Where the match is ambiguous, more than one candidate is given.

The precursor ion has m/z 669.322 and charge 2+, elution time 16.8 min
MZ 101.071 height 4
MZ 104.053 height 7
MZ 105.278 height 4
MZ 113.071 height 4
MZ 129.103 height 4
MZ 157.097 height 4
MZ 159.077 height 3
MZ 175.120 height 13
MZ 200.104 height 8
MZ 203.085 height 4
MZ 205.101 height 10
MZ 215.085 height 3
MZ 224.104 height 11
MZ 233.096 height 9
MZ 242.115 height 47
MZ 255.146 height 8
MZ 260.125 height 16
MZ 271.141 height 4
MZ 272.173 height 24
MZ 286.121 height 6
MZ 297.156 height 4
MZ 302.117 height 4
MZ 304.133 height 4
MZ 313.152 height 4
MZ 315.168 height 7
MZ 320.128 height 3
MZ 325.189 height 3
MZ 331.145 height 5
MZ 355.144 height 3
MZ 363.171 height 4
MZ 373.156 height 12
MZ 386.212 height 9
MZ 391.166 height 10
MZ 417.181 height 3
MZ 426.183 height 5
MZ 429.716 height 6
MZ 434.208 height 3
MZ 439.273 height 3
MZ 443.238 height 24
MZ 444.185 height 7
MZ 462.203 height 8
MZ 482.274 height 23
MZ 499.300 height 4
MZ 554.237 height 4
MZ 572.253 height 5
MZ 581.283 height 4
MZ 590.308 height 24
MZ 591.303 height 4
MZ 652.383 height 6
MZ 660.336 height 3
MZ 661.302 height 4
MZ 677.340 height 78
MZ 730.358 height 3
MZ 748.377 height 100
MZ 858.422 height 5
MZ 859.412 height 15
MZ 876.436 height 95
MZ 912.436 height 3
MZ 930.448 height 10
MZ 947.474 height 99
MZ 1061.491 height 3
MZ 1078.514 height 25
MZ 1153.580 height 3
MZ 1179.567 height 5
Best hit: ASTMAQASFGNPR
Reliability: 99%
Modified residues: none
Explained intensity: 86%
Bond coverage: 11 of 12
Protein match: Pyruvate carboxylase (DVU_1834, Q72B06)
Taxon: Nitratidesulfovibrio vulgaris
Neutral mass: 1336.629 Da
Residues the ladder does not order: A1-S2
Marked peaks:
101.071: imm Q
104.053: imm M
159.077: b2
175.120: y1
200.104: internal AQ
203.085: internal MA
205.101: internal TM-CO
215.085: internal TM-H2O
233.096: internal TM
242.115: b3-H2O
255.146: y2-NH3
260.125: b3
271.141: internal AQA
272.173: y2
286.121: internal TMA-H2O
302.117: internal STM-H2O
304.133: internal TMA
320.128: internal STM
331.145: internal MAQ
363.171: a4
373.156: b4-H2O
386.212: y3
391.166: b4
429.716: y8-H2O++
434.208: a5
443.238: y4
462.203: b5
572.253: b6-H2O
581.283: y11-H2O++
590.308: y5
661.302: b7
677.340: y6
748.377: y7
858.422: y8-H2O
859.412: y8-NH3
876.436: y8
930.448: y9-NH3
947.474: y9
1061.491: y10-NH3
1078.514: y10
1179.567: y11

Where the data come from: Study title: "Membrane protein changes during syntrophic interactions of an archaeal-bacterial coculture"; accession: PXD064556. The study's record names Nitratidesulfovibrio vulgaris str. Hildenborough and Methanococcus maripaludis S2. Recorded for this sample: material: whole cells; medium: CCMA medium, anaerobic, 37 °C; time: stationary phase. Enzymatic digestion was performed using trypsin. Spectra were recorded on Orbitrap Exploris 480 using HCD fragmentation.